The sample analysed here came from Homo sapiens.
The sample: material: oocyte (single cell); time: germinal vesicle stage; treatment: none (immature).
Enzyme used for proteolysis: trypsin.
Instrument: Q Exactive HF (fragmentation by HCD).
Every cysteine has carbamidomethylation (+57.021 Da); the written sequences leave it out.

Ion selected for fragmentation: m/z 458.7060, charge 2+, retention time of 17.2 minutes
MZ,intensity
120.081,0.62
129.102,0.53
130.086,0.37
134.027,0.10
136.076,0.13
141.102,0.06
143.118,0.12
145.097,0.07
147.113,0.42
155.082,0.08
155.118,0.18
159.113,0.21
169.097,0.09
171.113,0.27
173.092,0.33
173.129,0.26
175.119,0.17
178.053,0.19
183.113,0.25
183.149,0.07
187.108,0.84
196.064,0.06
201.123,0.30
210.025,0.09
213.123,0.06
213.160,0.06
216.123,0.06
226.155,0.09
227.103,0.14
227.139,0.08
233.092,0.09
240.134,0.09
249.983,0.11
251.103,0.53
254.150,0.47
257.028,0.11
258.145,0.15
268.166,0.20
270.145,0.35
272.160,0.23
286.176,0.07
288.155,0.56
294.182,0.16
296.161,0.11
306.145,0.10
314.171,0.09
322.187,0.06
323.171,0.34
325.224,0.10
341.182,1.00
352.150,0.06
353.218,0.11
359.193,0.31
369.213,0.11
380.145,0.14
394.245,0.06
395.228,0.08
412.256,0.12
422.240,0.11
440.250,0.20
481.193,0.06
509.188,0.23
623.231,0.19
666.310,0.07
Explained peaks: 120.081 (imm F), 129.102 (y1-H2O), 130.086 (y1-NH3), 136.076 (imm Y), 147.113 (y1), 294.182 (y2), 352.150 (a3), 380.145 (b3), 422.240 (y3), 623.231 (b5)
Hits: {"ESYDQFK": 0.40}